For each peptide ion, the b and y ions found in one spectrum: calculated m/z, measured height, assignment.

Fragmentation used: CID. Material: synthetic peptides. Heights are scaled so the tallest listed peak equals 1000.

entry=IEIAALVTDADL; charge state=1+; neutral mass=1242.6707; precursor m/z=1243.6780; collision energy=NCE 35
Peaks
1130.594;20[y11+] 1112.583;1000[b11+] 1001.551;40[y10+] 997.556;710[b10+]
926.519;340[b9+] 888.467;30[y9+] 817.430;40[y8+] 811.492;160[b8+]
746.393;50[y7+] 710.445;480[b7+] 633.309;30[y6+] 611.376;170[b6+]
534.241;10[y5+] 498.292;70[b5+]
$$$$

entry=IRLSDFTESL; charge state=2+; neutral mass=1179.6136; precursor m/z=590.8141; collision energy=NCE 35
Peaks
1067.537;10[y9+] 1049.526;180[b9+] 962.494;1000[b8+] 911.436;70[y8+]
833.452;390[b7+] 798.352;10[y7+] 732.404;350[b6+] 711.320;30[y6+]
596.293;50[y5+] 585.336;20[b5+] 534.272;10[y9++] 525.267;940[b9++]
481.751;210[b8++] 470.309;80[b4+] 449.224;90[y4+] 417.229;60[b7++]
383.277;30[b3+] 348.177;50[y3+] 270.192;70[b2+] 219.134;310[y2+]
$$$$

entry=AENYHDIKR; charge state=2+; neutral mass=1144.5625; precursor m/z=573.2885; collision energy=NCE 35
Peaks
971.458;70[b8+] 945.490;190[y7+] 843.363;30[b7+] 831.447;220[y6+]
730.279;490[b6+] 668.384;460[y5+] 615.252;180[b5+] 537.770;130[y8++]
531.325;320[y4+] 486.233;40[b8++] 478.193;130[b4+] 473.249;830[y7++]
416.298;1000[y3+] 334.696;100[y5++] 315.130;40[b3+] 308.130;10[b5++]
303.214;60[y2+] 201.087;30[b2+] 175.119;60[y1+]
$$$$